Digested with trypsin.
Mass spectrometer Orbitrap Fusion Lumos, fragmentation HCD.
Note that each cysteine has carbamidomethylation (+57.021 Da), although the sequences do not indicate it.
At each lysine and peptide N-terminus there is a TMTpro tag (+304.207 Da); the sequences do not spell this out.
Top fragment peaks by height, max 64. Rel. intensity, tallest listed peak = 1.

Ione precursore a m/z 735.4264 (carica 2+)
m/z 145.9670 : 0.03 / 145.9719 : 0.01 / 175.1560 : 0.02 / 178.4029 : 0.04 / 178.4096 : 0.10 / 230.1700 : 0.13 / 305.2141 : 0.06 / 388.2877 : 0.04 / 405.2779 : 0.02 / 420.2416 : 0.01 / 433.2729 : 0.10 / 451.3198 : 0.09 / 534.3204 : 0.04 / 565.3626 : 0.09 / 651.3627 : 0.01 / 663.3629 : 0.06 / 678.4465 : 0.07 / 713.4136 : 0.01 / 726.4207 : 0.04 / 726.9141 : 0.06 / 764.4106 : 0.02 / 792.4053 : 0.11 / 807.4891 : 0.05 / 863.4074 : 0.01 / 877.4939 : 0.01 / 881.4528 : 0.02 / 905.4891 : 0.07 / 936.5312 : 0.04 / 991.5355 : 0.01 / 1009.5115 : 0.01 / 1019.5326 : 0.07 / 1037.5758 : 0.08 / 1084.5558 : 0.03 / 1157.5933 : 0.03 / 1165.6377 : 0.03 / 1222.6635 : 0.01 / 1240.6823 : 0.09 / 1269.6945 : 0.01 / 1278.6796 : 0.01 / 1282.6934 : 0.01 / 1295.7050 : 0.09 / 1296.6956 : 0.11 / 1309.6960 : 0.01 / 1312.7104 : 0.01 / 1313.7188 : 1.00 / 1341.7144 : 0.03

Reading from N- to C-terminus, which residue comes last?
Lysine [K].

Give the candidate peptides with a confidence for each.
QTEELNK
Posterior probability: 99%

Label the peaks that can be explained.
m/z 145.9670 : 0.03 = unassigned / 145.9719 : 0.01 = unassigned / 175.1560 : 0.02 = unassigned / 178.4029 : 0.04 = unassigned / 178.4096 : 0.10 = unassigned / 230.1700 : 0.13 = unassigned / 305.2141 : 0.06 = tag ion / 388.2877 : 0.04 = unassigned / 405.2779 : 0.02 = a1+ / 420.2416 : 0.01 = unassigned / 433.2729 : 0.10 = b1+ / 451.3198 : 0.09 = y1+ / 534.3204 : 0.04 = b2+ / 565.3626 : 0.09 = y2+ / 651.3627 : 0.01 = unassigned / 663.3629 : 0.06 = b3+ / 678.4465 : 0.07 = y3+ / 713.4136 : 0.01 = unassigned / 726.4207 : 0.04 = parent-H2O++ / 726.9141 : 0.06 = parent-NH3++ / 764.4106 : 0.02 = a4+ / 792.4053 : 0.11 = b4+ / 807.4891 : 0.05 = y4+ / 863.4074 : 0.01 = unassigned / 877.4939 : 0.01 = a5+ / 881.4528 : 0.02 = unassigned / 905.4891 : 0.07 = b5+ / 936.5312 : 0.04 = y5+ / 991.5355 : 0.01 = a6+ / 1009.5115 : 0.01 = unassigned / 1019.5326 : 0.07 = b6+ / 1037.5758 : 0.08 = y6+ / 1084.5558 : 0.03 = unassigned / 1157.5933 : 0.03 = unassigned / 1165.6377 : 0.03 = unassigned / 1222.6635 : 0.01 = unassigned / 1240.6823 : 0.09 = unassigned / 1269.6945 : 0.01 = unassigned / 1278.6796 : 0.01 = unassigned / 1282.6934 : 0.01 = unassigned / 1295.7050 : 0.09 = unassigned / 1296.6956 : 0.11 = unassigned / 1309.6960 : 0.01 = unassigned / 1312.7104 : 0.01 = unassigned / 1313.7188 : 1.00 = unassigned / 1341.7144 : 0.03 = unassigned